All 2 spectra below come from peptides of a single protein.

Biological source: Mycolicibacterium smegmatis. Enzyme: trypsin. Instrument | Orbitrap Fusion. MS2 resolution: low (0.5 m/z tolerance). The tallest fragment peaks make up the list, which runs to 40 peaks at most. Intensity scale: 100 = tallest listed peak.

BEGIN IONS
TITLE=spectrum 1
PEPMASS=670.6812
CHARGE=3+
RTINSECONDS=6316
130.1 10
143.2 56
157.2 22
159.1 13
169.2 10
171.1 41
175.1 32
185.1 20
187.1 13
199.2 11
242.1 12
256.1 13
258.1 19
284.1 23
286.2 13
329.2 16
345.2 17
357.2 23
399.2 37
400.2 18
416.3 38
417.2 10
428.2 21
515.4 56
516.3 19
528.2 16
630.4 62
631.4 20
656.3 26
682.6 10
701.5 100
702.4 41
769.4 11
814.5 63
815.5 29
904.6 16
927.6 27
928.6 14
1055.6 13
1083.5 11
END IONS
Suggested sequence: AVADAPWDEQLLADVAAVR
Estimated probability: 99%
Matched peaks:
701.5: y7
814.5: y8
630.4: y6
143.2: a2
515.4: y5
171.1: b2
702.4: y7 M+1
416.3: y4
399.2: y4-NH3
175.1: y1
815.5: y8 M+1
927.6: y9
357.2: b4
157.2: y1-H2O
428.2: b5
631.4: y6 M+1
258.1: y5++
516.3: y5 M+1
345.2: y3
329.2: a4
528.2: y10++
928.6: y9 M+1
256.1: y2-H2O
159.1: imm. W
1055.6: y10
242.1: b3
1083.5: b10
417.2: y4 M+1

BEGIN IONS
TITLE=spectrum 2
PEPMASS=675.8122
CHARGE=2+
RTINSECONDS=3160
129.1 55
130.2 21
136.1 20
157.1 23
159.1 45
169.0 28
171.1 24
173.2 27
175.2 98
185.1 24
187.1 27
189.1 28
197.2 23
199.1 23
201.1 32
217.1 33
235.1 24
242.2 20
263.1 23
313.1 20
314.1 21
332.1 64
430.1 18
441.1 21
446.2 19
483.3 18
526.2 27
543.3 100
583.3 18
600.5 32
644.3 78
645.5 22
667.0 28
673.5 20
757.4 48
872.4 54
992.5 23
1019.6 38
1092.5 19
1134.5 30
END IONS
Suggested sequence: TDDFDLTPAAER
Estimated probability: 99%
Matched peaks:
543.3: y5
175.2: y1
644.3: y6
332.1: b3
872.4: y8
757.4: y7
1019.6: y9
217.1: b2
1134.5: y10
189.1: a2
667.0: parent-H2O++
526.2: y5-NH3
157.1: y1-H2O
199.1: b2-H2O
645.5: y6 M+1
314.1: b3-H2O
446.2: y4

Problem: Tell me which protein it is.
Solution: Probable S-adenosylmethionine-dependent methyltransferase MSMEG_2350/MSMEI_2290 (MSMEG_2350, A0QUV5).

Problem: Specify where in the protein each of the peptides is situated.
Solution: AVADAPWDEQLLADVAAVR (212-230), TDDFDLTPAAER (231-242).

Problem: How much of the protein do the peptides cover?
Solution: Covered residues: 31/257 (12%).